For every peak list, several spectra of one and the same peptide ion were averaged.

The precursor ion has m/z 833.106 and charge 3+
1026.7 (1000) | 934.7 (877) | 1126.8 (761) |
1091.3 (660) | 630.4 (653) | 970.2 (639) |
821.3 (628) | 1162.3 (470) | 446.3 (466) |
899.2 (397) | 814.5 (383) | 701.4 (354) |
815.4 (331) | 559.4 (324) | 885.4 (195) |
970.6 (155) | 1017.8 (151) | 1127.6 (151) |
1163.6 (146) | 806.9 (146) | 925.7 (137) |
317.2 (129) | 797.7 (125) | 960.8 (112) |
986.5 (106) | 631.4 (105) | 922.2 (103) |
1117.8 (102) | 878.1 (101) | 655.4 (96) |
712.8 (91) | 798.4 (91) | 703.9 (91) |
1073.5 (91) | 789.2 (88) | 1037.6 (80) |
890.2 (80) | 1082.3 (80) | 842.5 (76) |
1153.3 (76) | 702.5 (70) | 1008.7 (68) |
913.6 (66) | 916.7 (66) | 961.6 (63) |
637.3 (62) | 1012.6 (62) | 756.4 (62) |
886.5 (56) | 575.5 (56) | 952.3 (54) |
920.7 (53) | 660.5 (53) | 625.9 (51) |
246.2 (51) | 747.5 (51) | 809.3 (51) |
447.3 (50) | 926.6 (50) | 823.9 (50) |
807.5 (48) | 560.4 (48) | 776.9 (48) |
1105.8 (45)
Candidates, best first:
* EHGFAIPAINVTSSSTAIAALEAAR - confident
PTMs: none; Chemical formula: C109H177N31O36; Monoisotopic mass: 2496.2973 Da; Protein's organism: Schizosaccharomyces pombe
Assignments:
| m/z | ion |
|---|---|
| 246.2 | y2 |
| 317.2 | y3 |
| 446.3 | y4 |
| 447.3 | y4 isotope |
| 559.4 | y5 |
| 560.4 | y5 isotope |
| 575.5 | b11^2+ |
| 625.9 | b12^2+ |
| 630.4 | y6 |
| 631.4 | y6 isotope |
| 637.3 | b6-H2O |
| 655.4 | b6 |
| 660.5 | b13-H2O^2+ |
| 701.4 | y7 |
| 702.5 | y7 isotope |
| 703.9 | b14-H2O^2+ |
| 712.8 | b14^2+ |
| 747.5 | b15-H2O^2+ |
| 756.4 | b15^2+ |
| 806.9 | b16^2+ |
| 814.5 | y8 |
| 842.5 | b17^2+ |
| 885.4 | y9 |
| 886.5 | y9 isotope |
| 899.2 | b18^2+ |
| 922.2 | y19^2+ |
| 925.7 | b19-H2O^2+ |
| 934.7 | b19^2+ |
| 970.2 | b20^2+ |
| 986.5 | y10 |
| 1017.8 | b21-H2O^2+ |
| 1026.7 | b21^2+ |
| 1073.5 | y11 |
| 1091.3 | b22^2+ |
| 1117.8 | b23-H2O^2+ |
| 1126.8 | b23^2+ |
| 1162.3 | b24^2+ |

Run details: Organism(s): Schizosaccharomyces pombe. Fragmentation | CID. Fragment tolerance: 0.5 m/z.